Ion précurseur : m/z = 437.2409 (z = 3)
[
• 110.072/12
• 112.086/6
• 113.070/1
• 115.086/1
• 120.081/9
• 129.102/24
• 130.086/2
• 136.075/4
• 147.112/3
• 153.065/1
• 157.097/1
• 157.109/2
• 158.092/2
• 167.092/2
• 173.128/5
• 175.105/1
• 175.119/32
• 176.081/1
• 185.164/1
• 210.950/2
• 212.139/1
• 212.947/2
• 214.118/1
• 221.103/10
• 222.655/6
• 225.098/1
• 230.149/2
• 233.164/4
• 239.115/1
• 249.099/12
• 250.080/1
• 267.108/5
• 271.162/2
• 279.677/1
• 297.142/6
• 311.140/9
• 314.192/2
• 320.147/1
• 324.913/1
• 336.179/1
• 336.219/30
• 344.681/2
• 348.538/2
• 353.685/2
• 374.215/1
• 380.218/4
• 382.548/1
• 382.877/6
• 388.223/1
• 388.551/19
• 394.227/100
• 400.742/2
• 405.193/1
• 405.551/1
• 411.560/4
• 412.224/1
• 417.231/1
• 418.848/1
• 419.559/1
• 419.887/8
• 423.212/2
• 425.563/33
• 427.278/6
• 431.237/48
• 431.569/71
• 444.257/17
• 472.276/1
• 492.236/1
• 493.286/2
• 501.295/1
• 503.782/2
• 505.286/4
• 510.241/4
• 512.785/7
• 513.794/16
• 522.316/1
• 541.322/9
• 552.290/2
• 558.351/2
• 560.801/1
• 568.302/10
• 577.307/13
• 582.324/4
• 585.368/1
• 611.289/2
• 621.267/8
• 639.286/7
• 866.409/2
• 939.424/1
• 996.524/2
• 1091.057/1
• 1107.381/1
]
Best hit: EHRSELNLRR - confident, 99%
Mods: none; Calculated mass: 1308.7011 Da; Precursor mass error: -0.2 ppm; Share of listed intensity explained: 66%; Bond coverage: 8 of 9; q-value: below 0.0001; Protein match: Glucose-6-phosphate isomerase (GPI, P06744); Protein positions: 19-28; Taxon: Homo sapiens; Neutral mass: 1308.701 Da
Ion assignments: 110.072 (imm(H)) | 112.086 (imm(R-NH3)) | 157.109 (y1-H2O) | 158.092 (y1-NH3) | 175.119 (y1) | 222.655 (y3^2) | 239.115 (a2) | 249.099 (b2-H2O) | 267.108 (b2) | 271.162 (y4-NH3^2) | 279.677 (y4^2) | 311.140 (b5-H2O^2) | 314.192 (y2-NH3) | 320.147 (b5^2) | 336.219 (y5^2) | 348.538 (y8^3) | 394.227 (y9^3) | 400.742 (y6^2) | 405.193 (b3-H2O) | 423.212 (b3) | 427.278 (y3-NH3) | 431.237 (precursor-H2O^3) | 431.569 (precursor-NH3^3) | 444.257 (y7^2) | 492.236 (b4-H2O) | 510.241 (b4) | 513.794 (y8-NH3^2) | 522.316 (y8^2) | 541.322 (y4-NH3) | 558.351 (y4) | 568.302 (b9^2) | 582.324 (y9-NH3^2) | 611.289 (a5) | 621.267 (b5-H2O) | 639.286 (b5) | 866.409 (b7)

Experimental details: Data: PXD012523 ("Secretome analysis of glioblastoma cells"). Taxon: Homo sapiens. Sample conditions: strain: LN308 glioblastoma cell line; material: conditioned medium (secretome); medium: serum-free DMEM; extract: ethanol-precipitated proteins, tryptic digest. Proteins were proteolysed with trypsin. Note that the data were acquired on Q Exactive with HCD fragmentation.